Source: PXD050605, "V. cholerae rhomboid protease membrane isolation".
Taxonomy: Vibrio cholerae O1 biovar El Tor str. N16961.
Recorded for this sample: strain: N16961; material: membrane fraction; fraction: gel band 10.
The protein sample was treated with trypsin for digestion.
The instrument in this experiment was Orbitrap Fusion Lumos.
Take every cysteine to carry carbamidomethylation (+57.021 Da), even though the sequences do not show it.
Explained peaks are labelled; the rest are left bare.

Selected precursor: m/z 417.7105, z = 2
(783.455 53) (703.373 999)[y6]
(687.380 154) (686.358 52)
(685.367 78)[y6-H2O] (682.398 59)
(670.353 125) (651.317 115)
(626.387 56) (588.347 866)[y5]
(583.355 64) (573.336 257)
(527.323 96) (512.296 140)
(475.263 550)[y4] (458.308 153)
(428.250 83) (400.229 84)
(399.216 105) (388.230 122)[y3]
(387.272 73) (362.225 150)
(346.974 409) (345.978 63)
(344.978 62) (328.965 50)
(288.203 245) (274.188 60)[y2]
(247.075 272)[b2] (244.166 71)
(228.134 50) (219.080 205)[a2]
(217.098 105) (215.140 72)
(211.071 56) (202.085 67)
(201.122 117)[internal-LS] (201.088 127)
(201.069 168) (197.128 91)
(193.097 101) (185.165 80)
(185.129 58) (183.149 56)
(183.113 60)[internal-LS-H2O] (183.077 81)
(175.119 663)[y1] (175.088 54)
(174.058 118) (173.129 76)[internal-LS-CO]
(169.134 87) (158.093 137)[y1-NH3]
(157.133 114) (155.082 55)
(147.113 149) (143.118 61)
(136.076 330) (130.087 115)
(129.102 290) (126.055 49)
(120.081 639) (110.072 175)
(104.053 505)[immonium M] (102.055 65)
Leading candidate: MDLSNVR
ID confidence: secure, 99%
Monoisotopic mass: 833.4065 Da
Mass error: -0.1 ppm
Explained intensity: 43%
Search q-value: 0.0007
Source protein: DUF4250 domain-containing protein (VC_1707, Q9KRD5)
Location: 2-8
Species: Vibrio cholerae
Observed mass: 833.406 Da
Residues the ladder does not order: none
Probably co-isolated: FNDAVLR/2 at m/z 417.73, with 288.203 = y2 | 387.272 = y3 | 458.308 = y4 | 573.336 = y5 | 687.380 = y6